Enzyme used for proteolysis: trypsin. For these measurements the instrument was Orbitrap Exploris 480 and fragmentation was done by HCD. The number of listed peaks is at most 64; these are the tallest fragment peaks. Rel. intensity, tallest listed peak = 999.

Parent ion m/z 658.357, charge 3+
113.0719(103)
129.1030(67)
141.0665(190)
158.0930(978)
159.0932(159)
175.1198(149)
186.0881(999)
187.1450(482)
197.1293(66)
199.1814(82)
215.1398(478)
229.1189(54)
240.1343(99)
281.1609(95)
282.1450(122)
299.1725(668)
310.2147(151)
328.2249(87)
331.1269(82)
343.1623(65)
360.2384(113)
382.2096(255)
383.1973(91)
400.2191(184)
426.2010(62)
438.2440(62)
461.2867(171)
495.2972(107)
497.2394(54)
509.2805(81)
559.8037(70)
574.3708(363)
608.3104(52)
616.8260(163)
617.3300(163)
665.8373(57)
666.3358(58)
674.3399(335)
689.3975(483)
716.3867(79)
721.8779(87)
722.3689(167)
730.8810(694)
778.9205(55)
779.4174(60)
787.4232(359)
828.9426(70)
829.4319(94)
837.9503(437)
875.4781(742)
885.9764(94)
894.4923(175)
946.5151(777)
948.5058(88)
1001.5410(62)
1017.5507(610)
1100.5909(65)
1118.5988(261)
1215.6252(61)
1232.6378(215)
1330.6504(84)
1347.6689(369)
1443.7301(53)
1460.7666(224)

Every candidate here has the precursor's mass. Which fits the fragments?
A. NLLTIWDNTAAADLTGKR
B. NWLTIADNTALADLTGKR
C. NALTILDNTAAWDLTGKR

Answer: C (NALTILDNTAAWDLTGKR). How many b and y ions does each candidate match? 7 for A, 5 for B and 24 for C.

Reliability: 0.99
Ion assignments:
a2 158.0930
immonium W 159.0932
y1 175.1198
b2 186.0881
int LT-28 187.1450
int LT-18 197.1293
int LT 215.1398
int LD 229.1189
b3-18 281.1609
b3-17 282.1450
b3 299.1725
int LTI-18 310.2147
int LTI 328.2249
int DNT 331.1269
int LDN 343.1623
y3 360.2384
b4-18 382.2096
b4-17 383.1973
b4 400.2191
y7^2+ 438.2440
y4 461.2867
b5-18 495.2972
y9^2+ 509.2805
y10^2+ 559.8037
y5 574.3708
y11-17^2+ 608.3104
y11^2+ 616.8260
y11^2+ isotope 617.3300
y12^2+ 674.3399
y6 689.3975
y13-18^2+ 721.8779
y13-17^2+ 722.3689
y13^2+ 730.8810
y14^2+ 787.4232
y15-18^2+ 828.9426
y15-17^2+ 829.4319
y15^2+ 837.9503
y7 875.4781
y16-17^2+ 885.9764
y16^2+ 894.4923
y8 946.5151
y9 1017.5507
y10-18 1100.5909
y10 1118.5988
y11-17 1215.6252
y11 1232.6378
y12-17 1330.6504
y12 1347.6689
y13-17 1443.7301
y13 1460.7666